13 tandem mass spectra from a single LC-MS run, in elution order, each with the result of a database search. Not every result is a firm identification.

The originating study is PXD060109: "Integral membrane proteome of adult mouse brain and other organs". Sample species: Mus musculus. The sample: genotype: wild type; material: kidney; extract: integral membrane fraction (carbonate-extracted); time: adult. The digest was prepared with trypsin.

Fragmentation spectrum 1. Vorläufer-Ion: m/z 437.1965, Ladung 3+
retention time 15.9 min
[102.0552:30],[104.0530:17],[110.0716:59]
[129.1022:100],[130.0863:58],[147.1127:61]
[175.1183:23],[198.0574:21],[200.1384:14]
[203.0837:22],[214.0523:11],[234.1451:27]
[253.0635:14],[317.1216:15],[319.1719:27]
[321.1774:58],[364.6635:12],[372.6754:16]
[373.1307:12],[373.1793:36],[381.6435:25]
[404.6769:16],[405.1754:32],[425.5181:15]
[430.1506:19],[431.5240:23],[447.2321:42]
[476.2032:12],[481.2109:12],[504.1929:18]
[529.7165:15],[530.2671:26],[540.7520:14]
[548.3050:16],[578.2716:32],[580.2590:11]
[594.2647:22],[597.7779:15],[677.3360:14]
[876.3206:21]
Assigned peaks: 147.1127 y1; 234.1451 y2; 321.1774 y3; 548.3050 y5; 677.3360 y6; 540.7520 y9++; 597.7779 y10++; 504.1929 b4; 317.1216 b5++; 381.6435 b6++; 876.3206 b7; 129.1022 y1-H2O; 130.0863 y1-NH3; 373.1307 b6-NH3++; 430.1506 b7-NH3++; 529.7165 b9-H2O++; 476.2032 a4; 431.5240 prec-NH3+++; 102.0552 E immonium; 110.0716 H immonium
Best hit: N[Deamidated]NHHEENISSK (fair); alternatively NN[Deamidated]HHEENISSK (speculative)
The fragments leave the site open.

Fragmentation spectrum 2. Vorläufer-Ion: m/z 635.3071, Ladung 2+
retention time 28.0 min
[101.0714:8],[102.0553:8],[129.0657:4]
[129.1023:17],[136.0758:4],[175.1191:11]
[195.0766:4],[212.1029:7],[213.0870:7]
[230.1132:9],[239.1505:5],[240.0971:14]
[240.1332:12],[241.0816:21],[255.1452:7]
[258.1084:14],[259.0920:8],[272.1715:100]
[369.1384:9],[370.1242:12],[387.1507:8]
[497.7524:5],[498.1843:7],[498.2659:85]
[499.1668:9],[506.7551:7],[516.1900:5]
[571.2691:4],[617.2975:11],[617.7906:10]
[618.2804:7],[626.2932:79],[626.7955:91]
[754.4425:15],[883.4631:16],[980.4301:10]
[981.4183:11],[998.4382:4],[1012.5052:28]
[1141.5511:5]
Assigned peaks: 175.1191 y1; 272.1715 y2; 498.2659 y4; 883.4631 y7; 1012.5052 y8; 506.7551 y8++; 1141.5511 y9; 258.1084 b2; 387.1507 b3; 516.1900 b4; 998.4382 b8; 255.1452 y2-NH3; 497.7524 y8-H2O++; 240.0971 b2-H2O; 241.0816 b2-NH3; 369.1384 b3-H2O; 370.1242 b3-NH3; 498.1843 b4-H2O; 499.1668 b4-NH3; 980.4301 b8-H2O; 981.4183 b8-NH3; 101.0714 a1; 230.1132 a2; 626.7955 prec-NH3++; 259.0920 int. EE; 102.0553 E immonium
Best hit: QEEEQKPEPR (firm)
Residues the ladder does not order: Q5-K6, P7-E8

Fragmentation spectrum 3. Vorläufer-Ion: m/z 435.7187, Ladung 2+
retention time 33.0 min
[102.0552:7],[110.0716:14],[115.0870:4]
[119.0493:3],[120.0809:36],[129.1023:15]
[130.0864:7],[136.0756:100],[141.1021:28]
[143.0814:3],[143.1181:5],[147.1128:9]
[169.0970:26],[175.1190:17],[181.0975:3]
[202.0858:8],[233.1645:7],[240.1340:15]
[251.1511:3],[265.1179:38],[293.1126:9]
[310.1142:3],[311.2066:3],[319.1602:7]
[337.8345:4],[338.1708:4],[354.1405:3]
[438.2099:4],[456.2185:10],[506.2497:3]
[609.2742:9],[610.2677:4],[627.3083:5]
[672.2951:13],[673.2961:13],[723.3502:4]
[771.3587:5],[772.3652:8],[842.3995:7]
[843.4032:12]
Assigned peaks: 147.1128 y1; 627.3083 y5; 129.1023 y1-H2O; 130.0864 y1-NH3; 102.0552 E immonium; 110.0716 H immonium
Best hit: SGVEDHVK (tentative)

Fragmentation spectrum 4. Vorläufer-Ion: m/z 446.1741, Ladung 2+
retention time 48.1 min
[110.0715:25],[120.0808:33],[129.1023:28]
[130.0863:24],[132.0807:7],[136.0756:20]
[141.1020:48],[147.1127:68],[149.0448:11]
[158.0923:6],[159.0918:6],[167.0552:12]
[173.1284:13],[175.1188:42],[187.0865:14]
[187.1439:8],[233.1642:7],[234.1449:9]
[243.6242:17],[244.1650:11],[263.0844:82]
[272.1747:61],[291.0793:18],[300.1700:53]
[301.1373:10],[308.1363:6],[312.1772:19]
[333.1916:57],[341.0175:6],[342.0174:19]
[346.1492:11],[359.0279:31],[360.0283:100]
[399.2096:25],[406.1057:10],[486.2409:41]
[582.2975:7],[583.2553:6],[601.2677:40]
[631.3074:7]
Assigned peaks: 175.1188 y1; 312.1772 y2; 399.2096 y3; 486.2409 y4; 243.6242 y4++; 601.2677 y5; 301.1373 y5++; 291.0793 b2; 406.1057 b3; 158.0923 y1-NH3; 583.2553 y5-H2O; 263.0844 a2; 110.0715 H immonium; 120.0808 F immonium
Best hit: C[Pyro-carbamidomethyl]FDSSHR (fair)

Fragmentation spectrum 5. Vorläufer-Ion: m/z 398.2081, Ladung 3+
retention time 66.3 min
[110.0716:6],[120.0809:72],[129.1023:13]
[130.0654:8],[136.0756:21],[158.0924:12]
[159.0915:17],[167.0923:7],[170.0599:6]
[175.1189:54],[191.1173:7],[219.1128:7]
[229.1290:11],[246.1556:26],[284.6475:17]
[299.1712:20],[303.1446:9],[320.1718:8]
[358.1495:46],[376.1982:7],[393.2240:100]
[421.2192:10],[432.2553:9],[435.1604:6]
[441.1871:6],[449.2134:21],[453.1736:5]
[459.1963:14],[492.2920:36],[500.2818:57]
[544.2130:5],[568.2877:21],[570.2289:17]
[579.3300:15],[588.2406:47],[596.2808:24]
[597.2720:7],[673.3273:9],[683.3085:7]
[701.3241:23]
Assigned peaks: 175.1189 y1; 246.1556 y2; 393.2240 y3; 492.2920 y4; 358.1495 b2; 459.1963 b3; 588.2406 b4; 701.3241 b5; 158.0924 y1-NH3; 229.1290 y2-NH3; 376.1982 y3-NH3; 441.1871 b3-H2O; 570.2289 b4-H2O; 683.3085 b5-H2O; 673.3273 a5; 191.1173 int. FA-CO; 219.1128 int. FA; 110.0716 H immonium; 120.0809 F immonium; 136.0756 Y immonium
Best hit: [Carbamidomethyl]-YHTEIVFAR (tentative); alternatively YH[Carbamidomethyl]TEIVFAR (speculative)
The fragments leave the site open.

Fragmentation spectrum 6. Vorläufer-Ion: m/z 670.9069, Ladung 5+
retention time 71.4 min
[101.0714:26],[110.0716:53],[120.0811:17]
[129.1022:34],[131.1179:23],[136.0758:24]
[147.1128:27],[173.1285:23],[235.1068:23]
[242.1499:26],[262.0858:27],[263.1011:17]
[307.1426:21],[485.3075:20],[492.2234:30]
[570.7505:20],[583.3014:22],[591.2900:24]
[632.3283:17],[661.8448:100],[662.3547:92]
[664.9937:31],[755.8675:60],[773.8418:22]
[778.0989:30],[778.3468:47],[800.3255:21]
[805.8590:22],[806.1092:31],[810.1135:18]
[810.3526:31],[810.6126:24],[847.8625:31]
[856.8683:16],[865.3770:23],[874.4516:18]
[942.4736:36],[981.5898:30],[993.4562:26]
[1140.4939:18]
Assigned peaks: 147.1128 y1; 307.1426 y2; 492.2234 y4; 591.2900 y5; 942.4736 y8; 755.8675 y13++; 242.1499 b2; 856.8683 b16++; 129.1022 y1-H2O; 570.7505 b10-H2O++; 847.8625 b16-H2O++; 101.0714 Q immonium; 110.0716 H immonium
Best hit: IQGTRDDADWAHGDSSQPEQVDHTLVGQC[Carbamidomethyl]K (good)
Residues the ladder does not order: I1-Q2, G3-S16, P18-D22, H23-L25, G27-Q28

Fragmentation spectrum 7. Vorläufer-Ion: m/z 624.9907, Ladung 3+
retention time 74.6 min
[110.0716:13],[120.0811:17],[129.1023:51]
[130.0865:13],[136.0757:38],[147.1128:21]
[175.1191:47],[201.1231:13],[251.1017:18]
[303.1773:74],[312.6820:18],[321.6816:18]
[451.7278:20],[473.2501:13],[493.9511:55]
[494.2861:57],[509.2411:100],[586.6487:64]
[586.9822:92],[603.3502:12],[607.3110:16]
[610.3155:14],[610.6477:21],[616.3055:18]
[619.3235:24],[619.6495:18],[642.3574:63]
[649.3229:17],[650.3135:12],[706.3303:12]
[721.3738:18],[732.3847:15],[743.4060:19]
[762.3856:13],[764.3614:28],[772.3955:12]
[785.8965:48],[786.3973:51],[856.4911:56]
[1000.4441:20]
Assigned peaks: 175.1191 y1; 303.1773 y2; 642.3574 y5; 321.6816 y5++; 743.4060 y6; 856.4911 y7; 493.9511 y12+++; 586.6487 y14+++; 706.3303 b5; 451.7278 b7++; 509.2411 b8++; 616.3055 b10++; 721.3738 b12++; 785.8965 b13++; 1000.4441 b8-NH3; 251.1017 a2; 136.0757 Y immonium; 494.2861 y12+++ isotope; 586.9822 y14+++ isotope; 786.3973 b13++ isotope
Best hit: DYDRRPVDITPLEQR (firm)
Residues the ladder does not order: Y2-D3, P6-V7, P11-L12

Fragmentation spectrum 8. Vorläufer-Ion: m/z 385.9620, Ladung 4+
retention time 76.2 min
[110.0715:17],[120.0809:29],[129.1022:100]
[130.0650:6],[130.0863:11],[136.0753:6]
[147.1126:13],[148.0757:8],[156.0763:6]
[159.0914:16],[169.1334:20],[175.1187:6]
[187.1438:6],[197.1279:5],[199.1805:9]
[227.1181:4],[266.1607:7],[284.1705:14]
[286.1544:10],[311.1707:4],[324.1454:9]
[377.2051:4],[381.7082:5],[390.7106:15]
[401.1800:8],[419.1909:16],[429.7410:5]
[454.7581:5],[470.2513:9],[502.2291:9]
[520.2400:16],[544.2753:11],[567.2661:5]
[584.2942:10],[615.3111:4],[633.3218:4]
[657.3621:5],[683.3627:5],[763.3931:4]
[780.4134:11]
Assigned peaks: 147.1126 y1; 284.1705 y2; 470.2513 y3; 584.2942 y4; 683.3627 y5; 780.4134 y6; 390.7106 y6++; 454.7581 y7++; 419.1909 b3; 520.2400 b4; 633.3218 b5; 429.7410 b7++; 129.1022 y1-H2O; 130.0863 y1-NH3; 266.1607 y2-H2O; 227.1181 y3-NH3++; 567.2661 y4-NH3; 763.3931 y6-NH3; 286.1544 b2-H2O; 401.1800 b3-H2O; 502.2291 b4-H2O; 615.3111 b5-H2O; 148.0757 a1; 381.7082 prec-NH3++++; 169.1334 int. PV-CO; 197.1279 int. PV; 311.1707 int. PVN; 324.1454 int. WH; 110.0715 H immonium; 120.0809 F immonium; 159.0914 W immonium
Best hit: [Formyl]-FKDTIKPVNWHK (good)
Residues the ladder does not order: F1-D3

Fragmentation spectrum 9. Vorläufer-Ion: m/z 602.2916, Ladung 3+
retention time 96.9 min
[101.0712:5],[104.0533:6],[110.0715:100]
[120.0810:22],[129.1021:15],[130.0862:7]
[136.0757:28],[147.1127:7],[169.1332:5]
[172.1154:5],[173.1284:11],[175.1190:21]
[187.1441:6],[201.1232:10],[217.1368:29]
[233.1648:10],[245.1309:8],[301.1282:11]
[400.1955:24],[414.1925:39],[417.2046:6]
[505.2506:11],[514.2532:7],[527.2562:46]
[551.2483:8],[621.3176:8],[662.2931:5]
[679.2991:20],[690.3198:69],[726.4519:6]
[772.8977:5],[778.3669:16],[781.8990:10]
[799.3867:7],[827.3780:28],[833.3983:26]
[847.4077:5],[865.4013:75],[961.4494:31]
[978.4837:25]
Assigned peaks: 175.1190 y1; 679.2991 y5; 778.3669 y6; 865.4013 y7; 978.4837 y8; 527.2562 b4; 690.3198 b5; 827.3780 b6; 414.1925 b6++; 514.2532 b8++; 961.4494 y8-NH3; 505.2506 b8-H2O++; 799.3867 a6; 173.1284 int. IS-CO; 201.1232 int. IS; 301.1282 int. YH; 101.0712 Q immonium; 104.0533 M immonium; 110.0715 H immonium; 136.0757 Y immonium
Best hit: [Formyl]-NRLDYHISVQNMMR (fair)

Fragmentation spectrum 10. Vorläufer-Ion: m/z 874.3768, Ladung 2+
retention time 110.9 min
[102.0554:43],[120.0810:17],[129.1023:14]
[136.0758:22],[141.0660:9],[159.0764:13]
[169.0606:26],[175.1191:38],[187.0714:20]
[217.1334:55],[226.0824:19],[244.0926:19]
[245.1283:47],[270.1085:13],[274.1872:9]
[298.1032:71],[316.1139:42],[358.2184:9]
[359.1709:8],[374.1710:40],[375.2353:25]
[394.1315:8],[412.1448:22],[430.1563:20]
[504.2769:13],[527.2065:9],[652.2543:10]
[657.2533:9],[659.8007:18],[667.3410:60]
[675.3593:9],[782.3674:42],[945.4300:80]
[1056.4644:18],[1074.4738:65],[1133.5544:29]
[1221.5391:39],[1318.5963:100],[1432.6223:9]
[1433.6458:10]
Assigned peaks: 175.1191 y1; 274.1872 y2; 375.2353 y3; 504.2769 y4; 667.3410 y5; 782.3674 y6; 945.4300 y7; 1074.4738 y8; 1221.5391 y9; 1318.5963 y10; 659.8007 y10++; 187.0714 b2; 316.1139 b3; 430.1563 b4; 527.2065 b5; 1056.4644 y8-H2O; 169.0606 b2-H2O; 298.1032 b3-H2O; 412.1448 b4-H2O; 657.2533 b6-NH3; 159.0764 a2; 217.1334 int. PF-CO; 226.0824 int. EN-H2O; 244.0926 int. EN; 245.1283 int. PF; 359.1709 int. NPF; 374.1710 int. PFE; 102.0554 E immonium; 120.0810 F immonium; 136.0758 Y immonium
Best hit: [Formyl]-GTENPFEYDYETVR (fair)

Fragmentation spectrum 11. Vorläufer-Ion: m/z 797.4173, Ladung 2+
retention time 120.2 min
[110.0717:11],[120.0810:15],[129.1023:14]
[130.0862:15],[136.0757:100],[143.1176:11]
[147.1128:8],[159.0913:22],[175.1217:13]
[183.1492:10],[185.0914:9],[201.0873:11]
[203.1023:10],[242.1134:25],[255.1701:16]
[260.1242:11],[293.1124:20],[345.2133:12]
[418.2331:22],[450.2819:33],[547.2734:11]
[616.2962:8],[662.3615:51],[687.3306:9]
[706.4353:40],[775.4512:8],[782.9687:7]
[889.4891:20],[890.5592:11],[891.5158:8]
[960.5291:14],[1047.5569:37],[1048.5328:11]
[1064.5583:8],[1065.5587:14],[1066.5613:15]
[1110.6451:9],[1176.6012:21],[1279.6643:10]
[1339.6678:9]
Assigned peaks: 147.1128 y1; 450.2819 y3; 662.3615 y5; 775.4512 y6; 889.4891 y7; 960.5291 y8; 1047.5569 y9; 1176.6012 y10; 1339.6678 y11; 255.1701 b2; 418.2331 b3; 547.2734 b4; 129.1023 y1-H2O; 130.0862 y1-NH3; 616.2962 b5-H2O; 687.3306 b6-H2O; 293.1124 int. YE; 120.0810 F immonium; 136.0757 Y immonium
Best hit: [Formyl]-LLYESANIPDFRK (good)
Residues the ladder does not order: L1-L2, P9-D10, F11-R12

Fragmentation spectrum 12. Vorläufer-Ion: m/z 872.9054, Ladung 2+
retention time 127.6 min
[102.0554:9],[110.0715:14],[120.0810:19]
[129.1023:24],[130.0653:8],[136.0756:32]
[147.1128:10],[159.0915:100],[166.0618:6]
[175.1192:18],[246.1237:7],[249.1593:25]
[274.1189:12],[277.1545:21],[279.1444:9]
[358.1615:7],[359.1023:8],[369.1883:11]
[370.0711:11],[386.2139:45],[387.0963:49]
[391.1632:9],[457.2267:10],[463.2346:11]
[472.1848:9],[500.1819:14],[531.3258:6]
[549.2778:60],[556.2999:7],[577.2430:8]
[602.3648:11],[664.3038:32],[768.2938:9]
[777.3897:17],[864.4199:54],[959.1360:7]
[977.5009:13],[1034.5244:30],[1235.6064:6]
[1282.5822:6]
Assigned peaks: 175.1192 y1; 386.2139 y3; 549.2778 y4; 664.3038 y5; 777.3897 y6; 864.4199 y7; 977.5009 y8; 1034.5244 y9; 1282.5822 y11; 277.1545 b2; 463.2346 b3; 768.2938 b6; 369.1883 y3-NH3; 249.1593 a2; 136.0756 Y immonium; 159.0915 W immonium
Best hit: IYWPC[Trioxidation]GLSIDYPNR (good)
Residues the ladder does not order: I1-Y2, P4-C5, P12-N13

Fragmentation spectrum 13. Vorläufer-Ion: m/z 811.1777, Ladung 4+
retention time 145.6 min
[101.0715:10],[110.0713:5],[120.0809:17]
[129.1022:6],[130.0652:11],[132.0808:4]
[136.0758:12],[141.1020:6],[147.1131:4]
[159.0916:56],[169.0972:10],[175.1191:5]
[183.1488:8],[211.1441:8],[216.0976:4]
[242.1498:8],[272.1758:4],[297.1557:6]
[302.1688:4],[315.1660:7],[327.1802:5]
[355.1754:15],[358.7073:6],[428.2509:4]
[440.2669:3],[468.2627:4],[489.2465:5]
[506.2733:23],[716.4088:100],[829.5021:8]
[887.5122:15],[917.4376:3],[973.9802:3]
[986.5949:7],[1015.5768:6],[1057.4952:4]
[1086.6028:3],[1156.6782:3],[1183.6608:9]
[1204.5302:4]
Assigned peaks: no assignments
Best hit: no reliable match